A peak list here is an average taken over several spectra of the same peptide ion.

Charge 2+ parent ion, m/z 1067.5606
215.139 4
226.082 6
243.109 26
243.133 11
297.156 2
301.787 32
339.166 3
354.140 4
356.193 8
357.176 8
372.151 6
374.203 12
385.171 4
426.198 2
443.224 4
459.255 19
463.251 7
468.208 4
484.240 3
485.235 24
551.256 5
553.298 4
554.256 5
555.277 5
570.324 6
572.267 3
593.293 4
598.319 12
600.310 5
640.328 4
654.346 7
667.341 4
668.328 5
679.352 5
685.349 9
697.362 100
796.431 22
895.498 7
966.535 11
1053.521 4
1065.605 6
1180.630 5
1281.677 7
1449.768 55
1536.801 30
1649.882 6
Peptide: LENQLSPATDVAVVPHSSAAK (very high, 99%)
PTMs: none | Formula: C92H152N26O32 | Cleavages seen: 14 of 20 | Protein: Lipopolysaccharide assembly protein A (lapA, P0ACV4) | Protein positions: 81-101 | Order not shown by the fragments: L1-E2, P7-A8, S17-K21
Explained peaks:
463.25  y5+
600.31  y6+ +H
697.36  y7+ +P
796.43  y8+ +V
895.50  y9+ +V
966.54  y10+ +A
1065.61  y11+ +V
1180.63  y12+ +D
1281.68  y13+ +T
1449.77  y15+ +PA
1536.80  y16+ +S
1649.88  y17+ +L
243.13  b2+ +LE
357.18  b3+ +N
485.24  b4+ +Q
598.32  b5+ +L
685.35  b6+ +S
679.35  y7-H2O+
339.17  b3-H2O+
468.21  b4-NH3+
667.34  b6-H2O+
668.33  b6-NH3+
215.14  a2+
570.32  a5+
243.11  NQ internal
354.14  ENQ-H2O internal
356.19  NQL internal
372.15  ENQ internal
385.17  PATD internal
443.22  NQLS internal
484.24  PATDV internal
551.26  PHSSAA internal
555.28  PATDVA internal

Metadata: Taxon: Escherichia coli. The data were collected using HCD fragmentation.